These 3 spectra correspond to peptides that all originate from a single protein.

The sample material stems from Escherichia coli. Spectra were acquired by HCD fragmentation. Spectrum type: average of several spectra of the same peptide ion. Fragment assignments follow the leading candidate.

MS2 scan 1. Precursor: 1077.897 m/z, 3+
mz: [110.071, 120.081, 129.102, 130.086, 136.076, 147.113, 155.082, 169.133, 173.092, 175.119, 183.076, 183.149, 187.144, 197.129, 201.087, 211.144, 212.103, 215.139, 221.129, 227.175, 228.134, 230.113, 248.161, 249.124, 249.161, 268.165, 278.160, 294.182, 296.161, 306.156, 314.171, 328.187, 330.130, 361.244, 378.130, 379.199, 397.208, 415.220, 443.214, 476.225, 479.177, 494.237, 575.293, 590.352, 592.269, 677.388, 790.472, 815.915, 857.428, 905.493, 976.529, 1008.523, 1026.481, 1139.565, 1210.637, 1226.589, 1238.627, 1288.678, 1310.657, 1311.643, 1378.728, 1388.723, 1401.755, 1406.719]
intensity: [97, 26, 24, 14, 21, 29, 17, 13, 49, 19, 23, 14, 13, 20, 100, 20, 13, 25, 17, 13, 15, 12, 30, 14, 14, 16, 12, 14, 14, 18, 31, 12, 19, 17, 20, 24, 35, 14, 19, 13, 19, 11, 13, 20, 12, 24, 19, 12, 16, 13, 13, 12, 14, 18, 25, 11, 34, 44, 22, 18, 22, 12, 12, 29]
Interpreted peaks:
mz,ion
110.071,imm H
120.081,imm F
129.102,y1-18
130.086,y1-17
147.113,y1
169.133,int. VP-28
173.092,a2
183.076,b2-18
183.149,int. LP-28
187.144,int. LT-28
197.129,int. VP
201.087,b2
211.144,int. LP
212.103,int. PN
215.139,int. LT
221.129,int. TF-28
227.175,int. LL
230.113,int. TQ
248.161,y2
249.124,int. TF
268.165,int. VPA
296.161,b3-18
306.156,int. PAH
314.171,b3
328.187,int. DVL
361.244,y3
397.208,b4-18
415.220,b4
494.237,int. PAHST
590.352,y5
677.388,y6
790.472,y7
815.915,b15^2
857.428,b16-18^2
905.493,y8
976.529,y9
1026.481,b9
1139.565,b10
1210.637,a11
1238.627,b11
1288.678,y12
1378.728,a13
1388.723,b13-18
1401.755,y13
1406.719,b13
Assignment: EALTFDDVLLVPAHSTVLPNTADLSTQLTK and a sodium ion in place of a proton (+21.982 Da), position not fixed by the fragments
Probability correct: 0.99

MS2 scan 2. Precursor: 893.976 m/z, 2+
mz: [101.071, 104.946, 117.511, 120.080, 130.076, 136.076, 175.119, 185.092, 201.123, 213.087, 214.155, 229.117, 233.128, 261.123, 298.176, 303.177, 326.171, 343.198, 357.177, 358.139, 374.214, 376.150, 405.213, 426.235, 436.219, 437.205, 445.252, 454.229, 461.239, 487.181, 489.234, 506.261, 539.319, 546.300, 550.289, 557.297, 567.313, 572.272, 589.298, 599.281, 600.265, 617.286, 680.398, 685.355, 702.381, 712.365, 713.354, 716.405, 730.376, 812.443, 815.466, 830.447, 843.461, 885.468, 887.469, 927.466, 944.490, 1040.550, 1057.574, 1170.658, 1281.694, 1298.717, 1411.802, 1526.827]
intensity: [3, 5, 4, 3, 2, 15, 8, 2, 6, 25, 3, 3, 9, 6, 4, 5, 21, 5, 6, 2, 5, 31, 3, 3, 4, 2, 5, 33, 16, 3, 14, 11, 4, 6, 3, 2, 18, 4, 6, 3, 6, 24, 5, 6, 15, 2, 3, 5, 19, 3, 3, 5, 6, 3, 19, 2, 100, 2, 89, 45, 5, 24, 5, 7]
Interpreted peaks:
mz,ion
101.071,imm Q
136.076,imm Y
175.119,y1
185.092,int. PD-28
201.123,int. DL-28
213.087,int. PD
229.117,int. DL
233.128,a2
261.123,b2
303.177,y3
326.171,int. PDL
343.198,int. VATA
357.177,int. DLQ
358.139,b3-18
374.214,y4
376.150,b3
445.252,y5
454.229,int. PDLQ
461.239,a4
489.234,b4
546.300,y6
567.313,int. PDLQI
589.298,a5
599.281,b5-18
600.265,b5-17
617.286,b5
680.398,int. PDLQII
702.381,a6
712.365,b6-18
713.354,b6-17
716.405,y8
730.376,b6
812.443,y17^2
815.466,a7
830.447,y9
843.461,b7
885.468,precursor-17^2
887.469,y10
927.466,y11-17
944.490,y11
1040.550,y12-17
1057.574,y12
1281.694,y14-17
1298.717,y14
1411.802,y15
1526.827,y16
Assignment: YPDLQIIGGNVATAAGAR
Probability correct: 0.99

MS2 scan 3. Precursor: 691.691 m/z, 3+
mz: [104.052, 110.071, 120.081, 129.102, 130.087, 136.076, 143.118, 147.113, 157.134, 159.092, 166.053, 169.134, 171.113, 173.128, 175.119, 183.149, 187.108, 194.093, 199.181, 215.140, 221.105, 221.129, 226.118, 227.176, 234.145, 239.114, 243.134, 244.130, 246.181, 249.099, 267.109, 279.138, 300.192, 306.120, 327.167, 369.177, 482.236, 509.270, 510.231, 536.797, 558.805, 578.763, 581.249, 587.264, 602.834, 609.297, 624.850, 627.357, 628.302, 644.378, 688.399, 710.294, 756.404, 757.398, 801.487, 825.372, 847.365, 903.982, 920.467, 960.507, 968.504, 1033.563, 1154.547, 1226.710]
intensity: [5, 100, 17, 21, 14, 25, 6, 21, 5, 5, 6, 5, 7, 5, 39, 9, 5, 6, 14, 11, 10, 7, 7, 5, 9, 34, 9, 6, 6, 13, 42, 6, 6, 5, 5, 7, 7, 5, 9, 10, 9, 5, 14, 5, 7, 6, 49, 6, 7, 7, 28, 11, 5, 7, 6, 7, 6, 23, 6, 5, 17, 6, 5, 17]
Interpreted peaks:
mz,ion
110.071,imm H
175.119,y1
215.140,int. TL
226.118,int. PQ
239.114,a2
244.130,int. SGV
249.099,b2-18
267.109,b2
300.192,int. VVT
327.167,int. PQT
482.236,a5
510.231,b5
587.264,b11^2
609.297,b6
688.399,y6
801.487,y7
903.982,y17^2
968.504,y18^2
1226.710,y11
Assignment: HESGVVTDPQTVLPTTTLR, carrying a sodium ion in place of a proton (+21.982 Da) at an undetermined site
Probability correct: 0.99

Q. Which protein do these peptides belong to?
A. Inosine-5'-monophosphate dehydrogenase (guaB, P0ADG7).

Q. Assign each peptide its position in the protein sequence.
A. EALTFDDVLLVPAHSTVLPNTADLSTQLTK (7-36), HESGVVTDPQTVLPTTTLR (89-107), YPDLQIIGGNVATAAGAR (268-285).

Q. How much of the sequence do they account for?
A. Of 488 residues, they cover 67 (14%).